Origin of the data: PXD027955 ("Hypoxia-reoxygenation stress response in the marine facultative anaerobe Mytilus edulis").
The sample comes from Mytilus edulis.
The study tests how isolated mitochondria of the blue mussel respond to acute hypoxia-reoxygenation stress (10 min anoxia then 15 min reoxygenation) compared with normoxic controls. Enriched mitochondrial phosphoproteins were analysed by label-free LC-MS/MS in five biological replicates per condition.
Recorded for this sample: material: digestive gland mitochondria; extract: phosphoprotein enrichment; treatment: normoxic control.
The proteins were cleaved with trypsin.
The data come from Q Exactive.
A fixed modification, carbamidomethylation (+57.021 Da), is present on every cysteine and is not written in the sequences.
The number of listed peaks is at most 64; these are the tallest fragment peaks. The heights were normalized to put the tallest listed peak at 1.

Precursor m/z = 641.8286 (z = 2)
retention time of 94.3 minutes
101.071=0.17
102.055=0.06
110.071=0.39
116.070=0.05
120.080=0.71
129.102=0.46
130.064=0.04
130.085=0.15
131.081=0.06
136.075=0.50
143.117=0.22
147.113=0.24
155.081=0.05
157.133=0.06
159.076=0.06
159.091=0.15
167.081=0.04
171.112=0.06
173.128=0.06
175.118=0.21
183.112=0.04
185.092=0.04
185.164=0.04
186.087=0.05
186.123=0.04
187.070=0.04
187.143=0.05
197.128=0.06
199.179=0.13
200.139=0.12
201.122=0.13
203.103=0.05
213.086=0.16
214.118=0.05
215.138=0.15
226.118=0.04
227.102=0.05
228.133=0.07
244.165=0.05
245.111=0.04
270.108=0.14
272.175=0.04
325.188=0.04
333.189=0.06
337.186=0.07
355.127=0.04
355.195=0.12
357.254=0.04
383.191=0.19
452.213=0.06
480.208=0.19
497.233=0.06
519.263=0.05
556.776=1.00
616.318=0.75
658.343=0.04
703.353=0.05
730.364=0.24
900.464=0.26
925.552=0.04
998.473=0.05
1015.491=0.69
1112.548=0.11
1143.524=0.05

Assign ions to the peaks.
| m/z | ion |
|---|---|
| 131.081 | int. TG-CO |
| 143.117 | a2 |
| 159.076 | int. TG |
| 159.091 | Imm-W |
| 171.112 | b2 |
| 175.118 | y1 |
| 185.092 | int. PN[Deamidated]-CO |
| 200.139 | int. LN-CO |
| 213.086 | int. PN[Deamidated] |
| 228.133 | int. LN |
| 270.108 | int. PN[Deamidated]G |
| 325.188 | int. LNP |
| 333.189 | y3 |
| 355.195 | a4 |
| 383.191 | b4 |
| 497.233 | int. PN[Deamidated]GLN |
| 519.263 | y4 |
| 556.776 | y10++ |
| 616.318 | y5 |
| 730.364 | y6 |
| 900.464 | y8 |
| 998.473 | y9-NH3 |
| 1015.491 | y9 |
| 1112.548 | y10 |

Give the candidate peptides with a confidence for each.
#1 GLPN[Deamidated]GLNPWTGR 0.99

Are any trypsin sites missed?
None were missed.

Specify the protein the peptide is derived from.
Chitin-binding type-2 domain-containing protein (MEDL_1454, A0A8S3PRA8), residues 176 to 187; the same sequence is also encoded elsewhere (other genes: 1).